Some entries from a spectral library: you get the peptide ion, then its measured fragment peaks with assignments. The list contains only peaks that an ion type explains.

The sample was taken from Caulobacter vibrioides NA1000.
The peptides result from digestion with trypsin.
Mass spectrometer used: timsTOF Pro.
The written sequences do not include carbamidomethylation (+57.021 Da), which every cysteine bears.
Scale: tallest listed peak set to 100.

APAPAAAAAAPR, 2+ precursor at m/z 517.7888
222.120, 2 b3-H2O; 240.132, 8 b3; 255.145, 1 y2-NH3; 272.171, 3 y2; 309.191, 1 a4; 311.174, 3 int APAA; 326.186, 1 y3-NH3; 337.186, 6 b4; 343.212, 3 y3; 408.227, 4 b5
414.247, 6 y4; 451.268, 2 a6; 479.261, 6 b6; 482.275, 1 y11^2+; 485.282, 11 y5; 509.284, 1 prec-NH3^2+; 550.294, 1 b7; 556.318, 22 y6; 627.358, 26 y7; 692.369, 1 b9
698.394, 28 y8; 795.446, 100 y9; 866.486, 33 y10; 963.545, 3 y11; 1034.576, 27 prec
Estimated probability: 99%

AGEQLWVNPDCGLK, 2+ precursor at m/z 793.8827
286.155, 6 int WV; 386.166, 25 b4; 428.211, 5 int GEQL; 471.253, 7 a5; 477.247, 12 y4; 482.224, 12 b5-NH3; 499.252, 34 b5; 592.266, 6 y5; 657.339, 21 a6; 668.306, 6 b6-NH3
685.324, 78 b6; 689.326, 79 y6; 766.391, 5 b7-H2O; 784.394, 49 b7; 803.370, 100 y7; 881.414, 7 b8-NH3; 898.443, 6 b8; 902.440, 54 y8; 1088.518, 70 y9; 1201.603, 24 y10
1586.760, 74 prec
Estimated probability: 99%